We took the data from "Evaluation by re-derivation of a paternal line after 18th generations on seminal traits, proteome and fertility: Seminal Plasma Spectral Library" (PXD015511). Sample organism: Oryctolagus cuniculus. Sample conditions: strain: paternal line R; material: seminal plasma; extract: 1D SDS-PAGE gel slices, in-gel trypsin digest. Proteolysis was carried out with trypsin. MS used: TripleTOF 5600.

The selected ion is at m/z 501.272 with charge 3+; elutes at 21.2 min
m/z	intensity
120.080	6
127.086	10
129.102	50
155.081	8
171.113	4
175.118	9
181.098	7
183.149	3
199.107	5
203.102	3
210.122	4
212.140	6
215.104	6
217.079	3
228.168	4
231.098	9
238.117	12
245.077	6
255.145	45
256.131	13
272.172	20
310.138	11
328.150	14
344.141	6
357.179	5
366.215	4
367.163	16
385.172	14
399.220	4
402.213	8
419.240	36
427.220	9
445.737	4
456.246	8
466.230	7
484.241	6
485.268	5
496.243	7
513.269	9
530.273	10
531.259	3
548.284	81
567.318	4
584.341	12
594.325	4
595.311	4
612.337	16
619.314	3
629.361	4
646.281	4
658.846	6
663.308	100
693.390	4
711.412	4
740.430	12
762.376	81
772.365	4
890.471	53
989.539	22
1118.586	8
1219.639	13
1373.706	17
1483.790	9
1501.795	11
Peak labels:
| m/z | ion |
|---|---|
| 175.118 | y1 |
| 272.172 | y2 |
| 419.240 | y3 |
| 210.122 | y3++ |
| 548.284 | y4 |
| 663.308 | y5 |
| 762.376 | y6 |
| 890.471 | y7 |
| 445.737 | y7++ |
| 989.539 | y8 |
| 1118.586 | y9 |
| 1219.639 | y10 |
| 658.846 | y11++ |
| 1373.706 | y12 |
| 513.269 | b5 |
| 612.337 | b6 |
| 740.430 | b7 |
| 255.145 | y2-NH3 |
| 402.213 | y3-NH3 |
| 530.273 | y4-H2O |
| 531.259 | y4-NH3 |
| 646.281 | y5-NH3 |
| 366.215 | b4-H2O |
| 496.243 | b5-NH3 |
| 594.325 | b6-H2O |
| 595.311 | b6-NH3 |
| 485.268 | a5 |
| 584.341 | a6 |
| 1501.795 | p |
| 127.086 | int(GP-CO) |
| 155.081 | int(GP) |
| 171.113 | int(PT-CO) |
| 181.098 | int(PT-H2O) |
| 199.107 | int(PT) |
| 203.102 | int(TE-CO) |
| 215.104 | int(VD) |
| 231.098 | int(TE) |
| 238.117 | int(GPT-H2O) |
| 245.077 | int(DE) |
| 256.131 | int(GPT) |
| 310.138 | int(PTE-H2O) |
| 328.150 | int(PTE) |
| 385.172 | int(GPTE) |
| 427.220 | int(PTEV) |
| 120.080 | F immonium |
Peptide: KGPTEVKVDEFPR
Estimated confidence: firm, 99%
Modified residues: none; Elemental formula: C67H108N18O21; Backbone bonds with an ion: 12 of 12; Taxon: Oryctolagus cuniculus; Observed mass: 1500.794 Da; Order taken from the database: none